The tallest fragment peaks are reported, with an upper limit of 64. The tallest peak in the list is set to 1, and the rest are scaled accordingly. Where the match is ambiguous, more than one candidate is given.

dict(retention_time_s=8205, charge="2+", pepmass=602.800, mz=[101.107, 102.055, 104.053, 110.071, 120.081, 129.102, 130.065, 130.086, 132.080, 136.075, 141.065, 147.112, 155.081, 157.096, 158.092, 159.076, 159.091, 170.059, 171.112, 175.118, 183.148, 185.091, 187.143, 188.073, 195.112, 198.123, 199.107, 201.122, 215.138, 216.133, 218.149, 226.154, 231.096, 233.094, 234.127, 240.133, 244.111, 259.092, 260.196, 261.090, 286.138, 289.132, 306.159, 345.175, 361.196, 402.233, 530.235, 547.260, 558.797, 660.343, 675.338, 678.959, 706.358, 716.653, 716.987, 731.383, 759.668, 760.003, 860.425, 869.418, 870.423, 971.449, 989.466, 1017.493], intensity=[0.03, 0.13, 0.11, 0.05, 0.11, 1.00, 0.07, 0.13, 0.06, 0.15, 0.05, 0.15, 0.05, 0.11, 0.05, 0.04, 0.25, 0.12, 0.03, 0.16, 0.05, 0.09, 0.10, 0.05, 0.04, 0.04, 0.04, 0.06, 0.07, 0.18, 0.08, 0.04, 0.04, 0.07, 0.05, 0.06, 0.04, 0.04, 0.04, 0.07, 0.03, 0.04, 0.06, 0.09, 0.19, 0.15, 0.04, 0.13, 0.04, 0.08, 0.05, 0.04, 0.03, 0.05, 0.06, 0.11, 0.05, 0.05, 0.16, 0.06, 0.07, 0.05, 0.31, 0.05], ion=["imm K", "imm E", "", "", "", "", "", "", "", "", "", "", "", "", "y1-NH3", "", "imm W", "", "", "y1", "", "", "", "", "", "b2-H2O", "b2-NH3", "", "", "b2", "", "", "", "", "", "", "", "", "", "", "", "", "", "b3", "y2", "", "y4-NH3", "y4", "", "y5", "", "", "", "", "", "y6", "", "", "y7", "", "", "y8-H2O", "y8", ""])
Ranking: {"SKEEAIGEWR": "near certain"}
Mods: none; Elemental formula: C52H81N15O18; Calculated mass: 1203.5884 Da; Matched intensity: 33%; Backbone bonds with an ion: 7 of 9; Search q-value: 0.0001

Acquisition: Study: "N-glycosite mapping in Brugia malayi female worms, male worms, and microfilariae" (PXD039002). Biological source: Brugia malayi. The protease used was trypsin. Spectra were acquired on Q Exactive.